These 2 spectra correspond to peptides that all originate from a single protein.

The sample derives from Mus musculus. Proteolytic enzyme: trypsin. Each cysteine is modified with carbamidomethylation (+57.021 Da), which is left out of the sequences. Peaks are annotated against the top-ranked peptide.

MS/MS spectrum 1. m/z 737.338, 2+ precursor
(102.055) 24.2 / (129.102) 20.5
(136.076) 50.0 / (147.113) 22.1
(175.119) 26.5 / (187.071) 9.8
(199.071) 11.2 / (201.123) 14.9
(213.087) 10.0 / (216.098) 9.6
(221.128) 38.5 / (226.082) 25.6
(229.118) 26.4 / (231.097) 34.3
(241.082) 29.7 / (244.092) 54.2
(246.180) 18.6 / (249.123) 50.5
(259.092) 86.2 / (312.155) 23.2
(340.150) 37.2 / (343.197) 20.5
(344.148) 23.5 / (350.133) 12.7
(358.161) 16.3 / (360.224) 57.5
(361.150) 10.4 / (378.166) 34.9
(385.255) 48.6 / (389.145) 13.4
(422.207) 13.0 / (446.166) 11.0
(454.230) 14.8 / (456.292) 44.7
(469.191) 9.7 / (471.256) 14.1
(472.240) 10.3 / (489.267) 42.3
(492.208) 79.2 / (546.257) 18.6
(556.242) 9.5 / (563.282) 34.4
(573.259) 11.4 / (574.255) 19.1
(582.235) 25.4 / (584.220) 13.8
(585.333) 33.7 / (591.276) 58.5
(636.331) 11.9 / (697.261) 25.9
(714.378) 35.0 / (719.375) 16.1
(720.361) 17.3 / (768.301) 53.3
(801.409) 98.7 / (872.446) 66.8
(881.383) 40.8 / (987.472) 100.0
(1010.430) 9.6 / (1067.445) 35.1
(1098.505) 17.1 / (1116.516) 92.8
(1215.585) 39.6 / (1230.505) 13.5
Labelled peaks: 102.055 is a1, 175.119 is y1, 187.071 is int. DA, 201.123 is int. EV-CO, 229.118 is int. EV, 231.097 is a2, 241.082 is b2-H2O, 259.092 is b2, 340.150 is b3-H2O, 344.148 is int. VED, 358.161 is b3, 385.255 is y3, 456.292 is y4, 469.191 is b4-H2O, 584.220 is b5-H2O, 585.333 is y5, 714.378 is y6, 801.409 is y7, 872.446 is y8, 987.472 is y9, 1098.505 is y10-H2O, 1116.516 is y10, 1215.585 is y11
ID: EEVEDASEEAPLR
Assignment confidence: 0.99
Alternative assignments: none found

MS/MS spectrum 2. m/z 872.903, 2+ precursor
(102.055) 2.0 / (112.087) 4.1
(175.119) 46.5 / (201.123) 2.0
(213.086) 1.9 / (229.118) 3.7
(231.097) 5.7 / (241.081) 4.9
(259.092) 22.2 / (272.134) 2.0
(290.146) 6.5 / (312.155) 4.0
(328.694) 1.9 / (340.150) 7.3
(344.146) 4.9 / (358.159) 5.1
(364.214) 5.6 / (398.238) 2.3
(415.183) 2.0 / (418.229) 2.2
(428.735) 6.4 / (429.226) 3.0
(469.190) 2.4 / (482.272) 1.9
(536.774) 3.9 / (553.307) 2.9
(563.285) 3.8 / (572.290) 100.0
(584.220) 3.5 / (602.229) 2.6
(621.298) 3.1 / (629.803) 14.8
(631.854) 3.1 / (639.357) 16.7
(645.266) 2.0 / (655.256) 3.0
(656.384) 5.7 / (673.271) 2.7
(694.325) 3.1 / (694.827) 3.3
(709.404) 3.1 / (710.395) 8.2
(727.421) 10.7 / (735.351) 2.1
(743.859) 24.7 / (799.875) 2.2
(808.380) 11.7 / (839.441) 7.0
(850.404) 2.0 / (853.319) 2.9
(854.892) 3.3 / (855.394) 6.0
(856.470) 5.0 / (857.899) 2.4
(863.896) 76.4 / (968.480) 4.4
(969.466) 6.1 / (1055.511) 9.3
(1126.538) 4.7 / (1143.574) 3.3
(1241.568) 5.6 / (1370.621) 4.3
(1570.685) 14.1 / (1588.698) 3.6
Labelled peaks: 102.055 is a1, 112.087 is R-NH3 immonium, 175.119 is y1, 201.123 is int. EV-CO, 229.118 is int. EV, 231.097 is a2, 241.081 is b2-H2O, 259.092 is b2, 272.134 is y2-H2O, 290.146 is y2, 340.150 is b3-H2O, 344.146 is int. VED, 358.159 is b3, 415.183 is int. VEDA, 428.735 is y7²⁺, 469.190 is b4-H2O, 482.272 is int. PLRD, 536.774 is y9²⁺, 563.285 is y10-H2O²⁺, 572.290 is y10²⁺, 584.220 is b5-H2O, 602.229 is b5, 629.803 is y11²⁺, 639.357 is y5-NH3, 655.256 is b6-H2O, 656.384 is y5, 673.271 is b6, 694.325 is y12²⁺, 694.827 is y12²⁺ M+1, 709.404 is y6-H2O, 710.395 is y6-NH3, 727.421 is y6, 735.351 is y13-NH3²⁺, 743.859 is y13²⁺, 799.875 is y14-NH3²⁺, 808.380 is y14²⁺, 839.441 is y7-NH3, 856.470 is y7, 863.896 is precursor-H2O²⁺, 968.480 is y8-NH3, 1055.511 is y9-NH3, 1126.538 is y10-NH3, 1143.574 is y10, 1241.568 is y11-NH3, 1370.621 is y12-NH3, 1570.685 is b14
ID: EEVEDASEEAPLRDR
Assignment confidence: 0.99
Alternative assignments: none found

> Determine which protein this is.
Isoform 2 of Sarcalumenin (Srl, Q7TQ48-1).

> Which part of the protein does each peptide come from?
EEVEDASEEAPLR (458-470), EEVEDASEEAPLRDR (458-472).

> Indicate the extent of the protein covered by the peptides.
The peptides include 15 of the 910 residues of the protein (2%).